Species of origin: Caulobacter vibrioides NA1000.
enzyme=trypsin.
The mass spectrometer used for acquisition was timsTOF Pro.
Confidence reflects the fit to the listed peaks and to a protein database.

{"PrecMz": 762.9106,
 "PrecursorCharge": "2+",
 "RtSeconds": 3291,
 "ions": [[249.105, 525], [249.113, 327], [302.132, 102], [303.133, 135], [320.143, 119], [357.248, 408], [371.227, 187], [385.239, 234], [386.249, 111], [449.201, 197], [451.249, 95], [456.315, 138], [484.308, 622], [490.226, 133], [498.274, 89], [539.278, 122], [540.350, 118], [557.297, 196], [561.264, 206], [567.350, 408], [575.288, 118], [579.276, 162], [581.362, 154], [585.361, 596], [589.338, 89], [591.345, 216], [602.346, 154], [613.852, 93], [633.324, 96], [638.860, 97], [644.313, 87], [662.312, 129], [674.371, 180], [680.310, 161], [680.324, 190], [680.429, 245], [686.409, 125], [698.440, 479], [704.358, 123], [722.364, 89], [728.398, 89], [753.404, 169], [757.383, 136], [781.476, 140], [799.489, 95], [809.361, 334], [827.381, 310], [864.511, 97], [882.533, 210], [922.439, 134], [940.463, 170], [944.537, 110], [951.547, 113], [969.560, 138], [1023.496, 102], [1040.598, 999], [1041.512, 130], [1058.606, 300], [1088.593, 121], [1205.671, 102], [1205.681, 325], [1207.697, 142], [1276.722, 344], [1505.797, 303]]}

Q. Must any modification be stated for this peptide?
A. No modifications to list.

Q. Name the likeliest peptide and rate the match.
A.
* LTGLVTLTTSAFATE, probability 99%

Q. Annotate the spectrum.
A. 249.11: y2; 320.14: y3; 827.38: y8; 940.46: y9; 1041.51: y10; 385.24: b4; 484.31: b5; 585.36: b6; 698.44: b7; 799.49: b8; 1058.61: b11; 1205.68: b12; 1276.72: b13; 302.13: y3-H2O; 449.20: y4-H2O; 809.36: y8-H2O; 922.44: y9-H2O; 1023.50: y10-H2O; 567.35: b6-H2O; 680.43: b7-H2O; 781.48: b8-H2O; 882.53: b9-H2O; 969.56: b10-H2O; 1040.60: b11-H2O; 357.25: a4; 456.32: a5; 371.23: int TGLV

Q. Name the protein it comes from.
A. S-layer protein (rsaA, P35828), residues 1007 to 1021.

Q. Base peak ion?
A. That peak, m/z 1040.598, is b11-H2O: the first 11 residues (LTGLVTLTTSA), charge 1+ after loss of water.